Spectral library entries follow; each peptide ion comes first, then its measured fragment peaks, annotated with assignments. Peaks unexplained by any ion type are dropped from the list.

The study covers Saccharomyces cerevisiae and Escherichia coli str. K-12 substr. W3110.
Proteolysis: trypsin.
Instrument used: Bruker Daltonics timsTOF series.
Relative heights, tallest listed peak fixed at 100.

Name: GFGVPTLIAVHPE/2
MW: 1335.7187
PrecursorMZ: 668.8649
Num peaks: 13
262.119 20 b3
364.165 5 y3-H2O
382.169 16 y3
425.277 4 int(PTLI)
488.776 46 y9^2
496.314 25 int(PTLIA)
552.279 11 y5
595.380 28 int(PTLIAV)
665.357 5 y6
778.438 12 y7
879.485 19 y8
958.529 4 y9-H2O
976.548 100 y9
How sure: 99%

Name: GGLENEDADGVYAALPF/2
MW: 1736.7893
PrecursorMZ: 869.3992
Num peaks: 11
263.138 100 y2
376.225 12 y3
600.267 11 b6
715.296 19 b7
769.295 12 b8-NH3
786.311 17 b8
1057.444 47 b11
1220.495 25 b12
1291.547 9 b13
1362.571 10 b14
1475.670 17 b15
How sure: 99%